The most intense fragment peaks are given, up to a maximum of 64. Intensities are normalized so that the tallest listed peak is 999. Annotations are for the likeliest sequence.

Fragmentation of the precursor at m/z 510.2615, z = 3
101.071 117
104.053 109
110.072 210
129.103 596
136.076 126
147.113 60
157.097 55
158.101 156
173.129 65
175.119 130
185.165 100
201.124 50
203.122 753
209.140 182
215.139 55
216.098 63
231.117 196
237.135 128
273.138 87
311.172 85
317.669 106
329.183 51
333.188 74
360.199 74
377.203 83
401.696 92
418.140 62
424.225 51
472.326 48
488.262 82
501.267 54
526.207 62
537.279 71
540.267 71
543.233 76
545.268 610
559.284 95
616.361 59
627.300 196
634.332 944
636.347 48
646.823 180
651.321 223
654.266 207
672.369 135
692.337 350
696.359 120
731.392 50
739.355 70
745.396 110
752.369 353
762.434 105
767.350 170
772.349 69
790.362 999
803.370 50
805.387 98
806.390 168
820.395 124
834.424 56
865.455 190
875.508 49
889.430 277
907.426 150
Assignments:
ion	m/z
imm. Q	101.071
imm. H	110.072
y1+	175.119
a2+	209.140
b2+	237.135
y5++	317.669
internal C[+57.0215]EQ	418.140
b4+	526.207
y4+	537.279
y5+	634.332
y10++	646.823
b5+	654.266
y11++	696.359
a6+	739.355
y6-NH3+	745.396
y6+	762.434
b6+	767.350
y7+	875.508
Hits:
  HVC[+57.0215]EQLKPNFTR (secure, 99%)
Elemental formula: C66H105N21O19S; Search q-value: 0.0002; Protein's organism: Vibrio cholerae; Order not fixed by the main ion series: C3-E4, N9-T11
Further peaks fit a co-eluting peptide: LSQFPDSAR, 2+, precursor 510.76. Ions: b2+ 201.124, b3+ 329.183, y3+ 333.188, y5+ 545.268, y6+ 692.337, y7+ 820.395, y8+ 907.426

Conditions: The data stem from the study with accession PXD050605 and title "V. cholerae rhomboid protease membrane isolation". The sample was sourced from Vibrio cholerae O1 biovar El Tor str. N16961. Conditions of this sample: strain: N16961; material: membrane fraction; fraction: gel band 10. The protease here was trypsin. The spectra were recorded on Orbitrap Fusion Lumos.